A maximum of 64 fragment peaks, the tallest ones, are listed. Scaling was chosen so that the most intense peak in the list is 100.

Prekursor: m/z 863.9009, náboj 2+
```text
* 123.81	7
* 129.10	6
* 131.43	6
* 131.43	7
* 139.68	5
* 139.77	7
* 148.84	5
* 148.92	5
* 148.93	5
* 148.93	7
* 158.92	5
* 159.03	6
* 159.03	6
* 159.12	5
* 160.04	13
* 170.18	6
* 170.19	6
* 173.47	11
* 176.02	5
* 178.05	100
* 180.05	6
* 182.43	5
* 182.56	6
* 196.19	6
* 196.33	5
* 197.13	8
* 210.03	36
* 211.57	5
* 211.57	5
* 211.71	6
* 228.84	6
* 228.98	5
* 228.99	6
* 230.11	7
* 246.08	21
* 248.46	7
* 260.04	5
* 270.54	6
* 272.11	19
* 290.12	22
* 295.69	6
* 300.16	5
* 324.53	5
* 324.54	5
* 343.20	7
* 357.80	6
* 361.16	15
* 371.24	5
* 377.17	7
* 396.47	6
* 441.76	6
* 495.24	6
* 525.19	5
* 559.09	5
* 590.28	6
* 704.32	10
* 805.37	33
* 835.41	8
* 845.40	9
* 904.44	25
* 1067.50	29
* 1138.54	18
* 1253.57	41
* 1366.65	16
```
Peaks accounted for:
- y1-H2O, 129.10
- int(SAA), 230.11
- b3-H2O, 272.11
- b3, 290.12
- int(ALD), 300.16
- int(SAAL), 343.20
- b4, 361.16
- y3, 377.17
- y5, 590.28
- y6, 704.32
- y7, 805.37
- y8, 904.44
- y9, 1067.50
- y10, 1138.54
- y11, 1253.57
- y12, 1366.65
Candidates, best first:
1. MSAALDAYVTNNVDDK (0.99)
Formula: C72H115N19O28S; Precursor error: -0.4 ppm; Matched intensity: 38%; Bond coverage: 10 of 15; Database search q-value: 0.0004

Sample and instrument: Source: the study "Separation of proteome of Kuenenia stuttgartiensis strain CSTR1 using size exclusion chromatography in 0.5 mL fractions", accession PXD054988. Organism(s): Candidatus Kuenenia stuttgartensis. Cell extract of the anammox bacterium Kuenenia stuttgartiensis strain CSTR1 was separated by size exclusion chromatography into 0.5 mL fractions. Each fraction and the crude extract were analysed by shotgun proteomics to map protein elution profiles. Conditions of this sample: run type: fraction series; strain: CSTR1; material: cell extract; extract: size exclusion fraction F18 (0.5 mL); fraction: F18. Digestion: trypsin. Instrument: Orbitrap Fusion; fragmentation: HCD.